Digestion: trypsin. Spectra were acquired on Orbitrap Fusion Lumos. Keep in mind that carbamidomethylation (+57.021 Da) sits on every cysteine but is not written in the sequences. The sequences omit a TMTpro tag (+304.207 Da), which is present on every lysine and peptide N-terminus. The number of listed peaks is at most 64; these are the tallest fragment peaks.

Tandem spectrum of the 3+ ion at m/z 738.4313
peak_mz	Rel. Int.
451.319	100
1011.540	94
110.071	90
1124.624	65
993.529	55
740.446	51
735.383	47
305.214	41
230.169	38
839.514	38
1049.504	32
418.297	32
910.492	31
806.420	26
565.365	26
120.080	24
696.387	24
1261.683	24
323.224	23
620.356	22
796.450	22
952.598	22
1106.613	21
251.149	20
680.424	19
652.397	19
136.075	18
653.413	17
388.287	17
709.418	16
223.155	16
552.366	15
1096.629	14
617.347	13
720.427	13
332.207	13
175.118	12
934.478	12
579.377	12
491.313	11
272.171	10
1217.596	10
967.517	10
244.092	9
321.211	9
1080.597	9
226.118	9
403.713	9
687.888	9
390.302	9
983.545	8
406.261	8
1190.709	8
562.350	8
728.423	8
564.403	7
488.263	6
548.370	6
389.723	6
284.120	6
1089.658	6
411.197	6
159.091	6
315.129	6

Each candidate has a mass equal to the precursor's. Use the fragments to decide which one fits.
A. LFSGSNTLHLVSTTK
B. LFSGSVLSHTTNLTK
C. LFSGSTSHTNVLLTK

Selected: A, LFSGSNTLHLVSTTK.

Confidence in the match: 99%
Peaks accounted for: imm(H) (110.071); imm(F) (120.080); internal-LH-CO (223.155); internal-LH (251.149); intact tag (305.214); a(1) (390.302); b(1) (418.297); y(1) (451.319); y(2) (552.366); b(2) (565.365); b(3) (652.397); y(3) (653.413); b(10) 2+ (687.888); b(4) (709.418); y(4) (740.446); b(5) (796.450); y(5) (839.514); b(6) (910.492); y(6) (952.598); a(7) (983.545); b(7)-H2O (993.529); b(7) (1011.540); y(7) (1089.658); a(8) (1096.629); b(8)-H2O (1106.613); b(8) (1124.624); b(9) (1261.683)